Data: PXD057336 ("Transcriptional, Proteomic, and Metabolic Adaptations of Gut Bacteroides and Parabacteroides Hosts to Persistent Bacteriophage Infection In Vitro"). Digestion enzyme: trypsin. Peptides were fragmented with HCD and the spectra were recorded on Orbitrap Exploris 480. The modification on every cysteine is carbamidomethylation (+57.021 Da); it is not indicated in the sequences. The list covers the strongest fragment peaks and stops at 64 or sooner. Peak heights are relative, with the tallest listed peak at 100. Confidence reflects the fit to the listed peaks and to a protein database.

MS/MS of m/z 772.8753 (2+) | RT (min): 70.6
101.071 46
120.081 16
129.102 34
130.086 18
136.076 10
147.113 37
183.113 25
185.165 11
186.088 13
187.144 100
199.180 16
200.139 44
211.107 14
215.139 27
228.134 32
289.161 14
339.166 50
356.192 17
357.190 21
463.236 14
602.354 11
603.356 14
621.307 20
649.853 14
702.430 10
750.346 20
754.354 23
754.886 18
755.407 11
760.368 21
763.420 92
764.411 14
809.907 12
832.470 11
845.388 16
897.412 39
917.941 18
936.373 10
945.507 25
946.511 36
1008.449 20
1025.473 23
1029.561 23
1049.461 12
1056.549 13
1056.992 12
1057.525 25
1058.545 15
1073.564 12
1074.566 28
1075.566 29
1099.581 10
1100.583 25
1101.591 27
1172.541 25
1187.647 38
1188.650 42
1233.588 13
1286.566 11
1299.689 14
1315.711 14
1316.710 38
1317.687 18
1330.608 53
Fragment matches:
147.11: y1 +K
463.24: y4 +GMQ
621.31: y6 +SA
750.35: y7 +E
897.41: y8 +F
1025.47: y9 +Q
1172.54: y10 +F
1330.61: y12 +GT
215.14: b2 +TI
129.10: y1-H2O
130.09: y1-NH3
1008.45: y9-NH3
187.14: a2
101.07: immonium Q
120.08: immonium F
Likeliest peptide: TIGTFQFESAGMQK (confident)
PTMs: none | Theoretical neutral mass: 1543.7341 Da | Mass error: +1.3 ppm | Precursor neutral mass: 1543.736 Da